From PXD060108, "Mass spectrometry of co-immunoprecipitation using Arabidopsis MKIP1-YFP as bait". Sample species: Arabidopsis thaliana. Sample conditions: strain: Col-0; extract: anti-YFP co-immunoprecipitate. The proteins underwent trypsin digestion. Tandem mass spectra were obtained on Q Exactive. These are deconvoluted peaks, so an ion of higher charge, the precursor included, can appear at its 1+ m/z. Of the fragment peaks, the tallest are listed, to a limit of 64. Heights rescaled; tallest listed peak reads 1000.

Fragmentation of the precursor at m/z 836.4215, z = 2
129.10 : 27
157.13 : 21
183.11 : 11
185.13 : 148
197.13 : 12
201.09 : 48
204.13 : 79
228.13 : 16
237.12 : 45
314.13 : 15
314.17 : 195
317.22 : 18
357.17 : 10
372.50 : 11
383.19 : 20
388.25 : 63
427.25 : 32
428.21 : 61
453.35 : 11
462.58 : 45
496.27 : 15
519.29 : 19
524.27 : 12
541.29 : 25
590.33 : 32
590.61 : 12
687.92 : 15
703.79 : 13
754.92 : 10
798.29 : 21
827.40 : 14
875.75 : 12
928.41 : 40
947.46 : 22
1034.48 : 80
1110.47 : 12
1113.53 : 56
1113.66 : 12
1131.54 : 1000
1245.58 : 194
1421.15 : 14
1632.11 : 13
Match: LAELNPSENNAMALGK (very strong)
Molecular formula: C70H118N20O25S
Error: -0.8 ppm
Intensity explained: 86%
Backbone bonds with an ion: 11 of 15
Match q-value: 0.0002
Precursor neutral mass: 1670.828 Da
Order not fixed by the main ion series: L1-A2, E8-N10, G15-K16
Peak identities:
204.13 y2
317.22 y3
388.25 y4
519.29 y5
590.33 y6
947.46 y9
1034.48 y10
1131.54 y11
1245.58 y12
185.13 b2
314.17 b3
427.25 b4
541.29 b5
129.10 y1-H2O
1113.53 y11-H2O
524.27 b5-NH3
157.13 a2
201.09 int. AE
228.13 int. LN
314.13 int. PSE
357.17 int. ELN
428.21 int. AELN